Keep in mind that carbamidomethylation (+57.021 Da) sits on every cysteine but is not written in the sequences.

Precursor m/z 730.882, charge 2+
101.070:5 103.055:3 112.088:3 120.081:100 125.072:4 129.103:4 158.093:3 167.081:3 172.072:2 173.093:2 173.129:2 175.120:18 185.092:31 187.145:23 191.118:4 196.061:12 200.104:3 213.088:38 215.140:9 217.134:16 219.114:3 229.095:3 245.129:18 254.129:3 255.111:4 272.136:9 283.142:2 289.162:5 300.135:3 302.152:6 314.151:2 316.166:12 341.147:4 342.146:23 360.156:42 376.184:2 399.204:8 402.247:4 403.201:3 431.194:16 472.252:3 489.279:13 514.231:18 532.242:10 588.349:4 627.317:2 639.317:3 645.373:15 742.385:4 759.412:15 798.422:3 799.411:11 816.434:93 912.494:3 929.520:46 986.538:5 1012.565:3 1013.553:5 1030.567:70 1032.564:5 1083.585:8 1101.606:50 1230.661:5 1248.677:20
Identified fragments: 175.12 is y1 | 289.16 is y2 | 402.25 is y3 | 489.28 is y4 | 588.35 is y5 | 645.37 is y6 | 759.41 is y7 | 816.43 is y8 | 929.52 is y9 | 1030.57 is y10 | 1101.61 is y11 | 1248.68 is y12 | 213.09 is b2 | 360.16 is b3 | 431.19 is b4 | 532.24 is b5 | 158.09 is y1-17 | 272.14 is y2-17 | 472.25 is y4-17 | 742.39 is y7-17 | 798.42 is y8-18 | 799.41 is y8-17 | 912.49 is y9-17 | 1012.57 is y10-18 | 1083.59 is y11-18 | 1230.66 is y12-18 | 342.15 is b3-18 | 514.23 is b5-18 | 627.32 is b6-18 | 185.09 is a2 | 403.20 is a4 | 172.07 is internal GN | 173.09 is internal AT | 187.15 is internal TI-28 | 191.12 is internal FA-28 | 215.14 is internal TI | 217.13 is internal PF-28 | 219.11 is internal FA | 229.10 is internal GNG | 245.13 is internal PF | 316.17 is internal PFA | 112.09 is immonium R-17 | 120.08 is immonium F
Peptide call: DPFATIGNGVSLNR
Estimated probability: 99%
Calculated mass: 1459.7419 Da
Matched intensity: 90%
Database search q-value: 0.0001
Protein: Arginine deiminase (arcA, A0AA87TEY8)
Protein positions: 162-175

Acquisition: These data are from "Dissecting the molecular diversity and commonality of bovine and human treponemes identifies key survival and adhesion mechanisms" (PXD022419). Recorded for this sample: organism: Treponema sp. T19; material: cell pellet. Proteins were proteolysed with trypsin. Instrument of acquisition: Q Exactive.